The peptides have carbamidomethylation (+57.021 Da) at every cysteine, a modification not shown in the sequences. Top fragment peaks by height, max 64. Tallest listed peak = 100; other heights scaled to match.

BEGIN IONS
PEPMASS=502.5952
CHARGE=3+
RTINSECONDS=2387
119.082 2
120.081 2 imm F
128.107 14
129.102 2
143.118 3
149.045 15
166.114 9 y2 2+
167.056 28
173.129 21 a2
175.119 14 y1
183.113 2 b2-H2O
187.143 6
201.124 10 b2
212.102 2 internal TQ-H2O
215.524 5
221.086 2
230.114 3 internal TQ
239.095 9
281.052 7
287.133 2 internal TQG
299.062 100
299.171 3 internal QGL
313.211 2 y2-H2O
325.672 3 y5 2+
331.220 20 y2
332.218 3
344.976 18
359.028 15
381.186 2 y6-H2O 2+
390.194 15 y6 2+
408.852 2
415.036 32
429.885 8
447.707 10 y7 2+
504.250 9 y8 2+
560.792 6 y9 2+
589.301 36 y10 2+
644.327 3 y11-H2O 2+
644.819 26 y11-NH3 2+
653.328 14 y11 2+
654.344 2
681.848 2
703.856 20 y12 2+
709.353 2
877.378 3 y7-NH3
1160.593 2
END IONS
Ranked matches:
  VTQGLLDEFGDRR - very high
Error: +0.2 ppm | Intensity explained: 46% | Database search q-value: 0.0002 | Observed mass: 1504.764 Da

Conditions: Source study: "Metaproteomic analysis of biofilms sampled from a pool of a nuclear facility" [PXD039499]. Recorded for this sample: organism: biofilm bacterial community (Sphingomonas, Caulobacter, Acidovorax); material: biofilm scraped from pool wall; setting: storage pool for radioactive materials in a nuclear facility. The protease used was trypsin. Instrument | Q Exactive HF.